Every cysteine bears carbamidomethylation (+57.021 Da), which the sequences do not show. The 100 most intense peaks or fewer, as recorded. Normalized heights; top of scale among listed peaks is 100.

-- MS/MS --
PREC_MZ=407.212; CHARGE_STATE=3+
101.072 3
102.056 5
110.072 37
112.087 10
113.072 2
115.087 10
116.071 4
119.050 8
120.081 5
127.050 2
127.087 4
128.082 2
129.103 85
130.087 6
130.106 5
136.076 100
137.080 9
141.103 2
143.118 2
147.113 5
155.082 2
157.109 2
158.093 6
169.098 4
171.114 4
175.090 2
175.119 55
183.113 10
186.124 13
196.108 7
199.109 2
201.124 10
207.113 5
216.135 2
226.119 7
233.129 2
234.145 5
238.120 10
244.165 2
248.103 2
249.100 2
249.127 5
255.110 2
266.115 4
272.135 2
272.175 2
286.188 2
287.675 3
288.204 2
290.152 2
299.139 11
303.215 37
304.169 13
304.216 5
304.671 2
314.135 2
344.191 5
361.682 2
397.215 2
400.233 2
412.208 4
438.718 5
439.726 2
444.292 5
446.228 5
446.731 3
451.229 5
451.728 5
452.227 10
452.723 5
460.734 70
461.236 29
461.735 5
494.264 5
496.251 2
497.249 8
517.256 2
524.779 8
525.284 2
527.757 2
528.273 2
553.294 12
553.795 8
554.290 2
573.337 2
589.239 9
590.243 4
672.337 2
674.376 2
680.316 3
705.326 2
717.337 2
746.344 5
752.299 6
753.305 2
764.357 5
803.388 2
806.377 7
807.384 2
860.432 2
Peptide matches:
1. NGKPTDRFER (prob. 0.99)
Matched intensity: 34% | Cleavages seen: 8 of 9 | Source protein: Electron transfer flavoprotein-ubiquinone oxidoreductase (NCU04768, Q7S640) | Species: Neurospora crassa
Explained peaks: 102.056 [E immonium]; 112.087 [R-NH3 immonium]; 120.081 [F immonium]; 157.109 [y1-H2O]; 158.093 [y1-NH3]; 175.119 [y1]; 226.119 [y3++]; 272.175 [a3]; 304.169 [y4++]; 304.671 [y4++ isotope]; 314.135 [int(PTD)]; 361.682 [y5++]; 397.215 [b4]; 412.208 [y6++]; 451.229 [y3]; 452.227 [y7-NH3++]; 460.734 [y7++]; 461.236 [y7++ isotope]; 461.735 [y7++ 2nd isotope]; 524.779 [y8++]; 525.284 [y8++ isotope]; 553.294 [y9++]; 553.795 [y9++ isotope]; 705.326 [y5-NH3]; 746.344 [int(PTDRFE)]; 806.377 [y6-NH3]; 807.384 [y6-NH3 isotope]

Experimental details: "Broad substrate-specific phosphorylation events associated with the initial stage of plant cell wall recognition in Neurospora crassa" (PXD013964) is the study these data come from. Organism(s): Neurospora crassa. The sample: strain: FGSC 2489; genotype: wild type; medium: Vogel's salts, pre-grown on 2% sucrose; treatment: D-xylose; dose: 2 mM; time: 2 minute. Protease for the digest: trypsin. Measurements were performed with Q Exactive as the instrument.